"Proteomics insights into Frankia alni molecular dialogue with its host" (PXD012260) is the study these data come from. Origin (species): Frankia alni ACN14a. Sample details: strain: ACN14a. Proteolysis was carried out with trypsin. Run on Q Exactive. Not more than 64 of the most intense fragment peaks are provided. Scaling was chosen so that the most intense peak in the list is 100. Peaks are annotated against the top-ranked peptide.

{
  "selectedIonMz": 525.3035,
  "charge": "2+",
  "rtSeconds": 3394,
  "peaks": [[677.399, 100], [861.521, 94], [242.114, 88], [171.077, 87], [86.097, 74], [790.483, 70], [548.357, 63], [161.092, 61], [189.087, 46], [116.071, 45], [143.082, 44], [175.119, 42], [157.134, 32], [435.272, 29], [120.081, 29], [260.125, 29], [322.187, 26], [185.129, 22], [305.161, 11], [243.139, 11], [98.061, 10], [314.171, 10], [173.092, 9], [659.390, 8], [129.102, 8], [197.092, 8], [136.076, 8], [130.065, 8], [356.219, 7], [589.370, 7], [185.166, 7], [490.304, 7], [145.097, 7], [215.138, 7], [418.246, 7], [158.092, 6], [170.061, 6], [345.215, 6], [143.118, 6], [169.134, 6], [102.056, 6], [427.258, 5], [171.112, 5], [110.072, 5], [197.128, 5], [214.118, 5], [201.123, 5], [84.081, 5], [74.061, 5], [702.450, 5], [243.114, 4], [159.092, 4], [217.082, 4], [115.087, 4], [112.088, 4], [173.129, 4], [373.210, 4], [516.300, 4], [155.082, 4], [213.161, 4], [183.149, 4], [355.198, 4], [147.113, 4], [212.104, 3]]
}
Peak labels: 175.119 (y1), 322.187 (y2), 435.272 (y3), 548.357 (y4), 677.399 (y5), 790.483 (y6), 861.521 (y7), 189.087 (b2), 260.125 (b3), 373.210 (b4), 158.092 (y1-NH3), 305.161 (y2-NH3), 418.246 (y3-NH3), 659.390 (y5-H2O), 171.077 (b2-H2O), 242.114 (b3-H2O), 355.198 (b4-H2O), 161.092 (a2), 345.215 (a4), 516.300 (precursor-H2O++), 145.097 (internal-TA-CO), 155.082 (internal-TA-H2O), 157.134 (internal-AL-CO), 173.092 (internal-TA), 185.129 (internal-AL), 314.171 (internal-ALE), 356.219 (internal-LEL), 427.258 (internal-ALEL), 74.061 (imm. T), 86.097 (imm. L/I), 102.056 (imm. E), 112.088 (imm. R-NH3), 120.081 (imm. F)
Hits: {"STALELLFR": "confident"}
PTMs: none
Formula: C48H80N12O14
Monoisotopic mass: 1048.5917 Da
Precursor mass error: +0.7 ppm
Species: Frankia alni
Stretches of unproven order: S1-T2